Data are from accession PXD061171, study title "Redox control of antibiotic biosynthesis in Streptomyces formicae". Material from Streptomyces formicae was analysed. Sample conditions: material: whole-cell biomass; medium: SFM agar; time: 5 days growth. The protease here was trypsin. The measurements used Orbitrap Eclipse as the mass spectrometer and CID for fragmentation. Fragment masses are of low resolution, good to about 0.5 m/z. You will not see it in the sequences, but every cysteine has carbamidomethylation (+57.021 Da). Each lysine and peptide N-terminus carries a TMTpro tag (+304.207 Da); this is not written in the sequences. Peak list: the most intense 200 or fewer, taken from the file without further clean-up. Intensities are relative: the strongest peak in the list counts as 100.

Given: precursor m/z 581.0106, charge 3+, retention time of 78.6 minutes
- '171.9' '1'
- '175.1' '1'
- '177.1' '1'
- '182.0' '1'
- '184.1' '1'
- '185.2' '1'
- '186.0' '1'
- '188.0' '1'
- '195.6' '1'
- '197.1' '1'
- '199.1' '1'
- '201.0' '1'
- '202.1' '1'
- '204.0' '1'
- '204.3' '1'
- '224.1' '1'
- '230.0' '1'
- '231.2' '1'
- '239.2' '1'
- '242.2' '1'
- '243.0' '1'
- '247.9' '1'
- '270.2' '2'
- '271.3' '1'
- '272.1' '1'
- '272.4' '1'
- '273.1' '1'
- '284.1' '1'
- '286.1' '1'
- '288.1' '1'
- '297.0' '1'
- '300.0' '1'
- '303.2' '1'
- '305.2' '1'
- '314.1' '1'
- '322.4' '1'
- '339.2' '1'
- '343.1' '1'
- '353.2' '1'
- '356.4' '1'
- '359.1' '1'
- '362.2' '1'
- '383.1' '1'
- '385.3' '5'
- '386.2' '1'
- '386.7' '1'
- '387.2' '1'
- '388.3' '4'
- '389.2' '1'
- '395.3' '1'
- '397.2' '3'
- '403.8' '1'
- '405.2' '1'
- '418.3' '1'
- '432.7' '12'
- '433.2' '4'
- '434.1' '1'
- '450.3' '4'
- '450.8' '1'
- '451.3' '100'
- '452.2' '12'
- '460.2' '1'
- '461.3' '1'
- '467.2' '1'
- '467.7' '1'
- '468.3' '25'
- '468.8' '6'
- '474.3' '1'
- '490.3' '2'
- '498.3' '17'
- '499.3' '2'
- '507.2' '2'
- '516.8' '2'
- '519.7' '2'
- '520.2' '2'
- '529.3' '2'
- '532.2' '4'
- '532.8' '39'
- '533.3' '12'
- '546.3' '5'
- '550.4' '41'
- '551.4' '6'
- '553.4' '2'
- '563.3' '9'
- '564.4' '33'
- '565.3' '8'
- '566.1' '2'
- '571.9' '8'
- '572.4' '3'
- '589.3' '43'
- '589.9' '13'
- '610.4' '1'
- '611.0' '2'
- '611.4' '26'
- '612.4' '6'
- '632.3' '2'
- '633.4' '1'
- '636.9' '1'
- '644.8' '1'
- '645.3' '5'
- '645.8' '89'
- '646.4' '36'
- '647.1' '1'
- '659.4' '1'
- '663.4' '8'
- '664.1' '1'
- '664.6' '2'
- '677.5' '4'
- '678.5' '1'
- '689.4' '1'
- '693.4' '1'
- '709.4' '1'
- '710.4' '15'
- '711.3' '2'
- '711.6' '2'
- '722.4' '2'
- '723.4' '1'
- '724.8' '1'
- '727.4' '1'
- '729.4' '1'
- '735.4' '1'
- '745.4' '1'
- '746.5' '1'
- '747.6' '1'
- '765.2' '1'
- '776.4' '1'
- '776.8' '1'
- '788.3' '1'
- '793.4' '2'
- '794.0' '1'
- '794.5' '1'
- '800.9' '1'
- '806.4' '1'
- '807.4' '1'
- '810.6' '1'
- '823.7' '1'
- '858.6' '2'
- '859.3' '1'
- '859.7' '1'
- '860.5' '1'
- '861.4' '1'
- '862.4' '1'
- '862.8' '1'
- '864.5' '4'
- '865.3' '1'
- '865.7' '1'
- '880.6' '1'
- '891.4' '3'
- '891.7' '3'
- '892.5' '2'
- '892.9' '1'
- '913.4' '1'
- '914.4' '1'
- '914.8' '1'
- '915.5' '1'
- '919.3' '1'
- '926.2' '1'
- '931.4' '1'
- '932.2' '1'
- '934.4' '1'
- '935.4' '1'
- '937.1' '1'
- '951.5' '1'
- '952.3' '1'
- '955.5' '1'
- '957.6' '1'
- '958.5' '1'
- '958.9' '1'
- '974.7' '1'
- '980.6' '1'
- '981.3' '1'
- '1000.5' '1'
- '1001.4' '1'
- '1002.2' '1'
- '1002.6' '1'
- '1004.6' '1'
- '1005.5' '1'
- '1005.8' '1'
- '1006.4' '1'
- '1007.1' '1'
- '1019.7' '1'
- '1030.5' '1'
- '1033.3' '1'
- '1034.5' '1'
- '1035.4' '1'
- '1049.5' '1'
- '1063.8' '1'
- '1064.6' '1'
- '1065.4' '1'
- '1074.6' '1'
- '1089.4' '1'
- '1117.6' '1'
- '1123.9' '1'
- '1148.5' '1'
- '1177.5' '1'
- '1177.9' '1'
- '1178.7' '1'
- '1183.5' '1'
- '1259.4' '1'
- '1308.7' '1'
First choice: SCAVAAAELLK
Match probability: 0.99
Elemental formula: C64[13C]14H135N15[15N]4O22S | Share of listed intensity explained: 53% | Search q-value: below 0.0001 | From protein: RfbN protein (KY5_8107c, A0A291QNP5) | Measured neutral mass: 1740.010 Da
Marked peaks:
- 451.3: y1
- 645.8: b10²⁺
- 589.3: b9²⁺
- 532.8: b8²⁺
- 564.4: y2
- 468.3: b7²⁺
- 452.2: y1+i
- 432.7: b6²⁺
- 565.3: y2+i
- 546.3: y2-H2O
- 864.5: b6
- 677.5: y3
- 388.3: b5-H2O²⁺
- 397.2: b5²⁺
- 865.3: b6+i
- 678.5: y3+i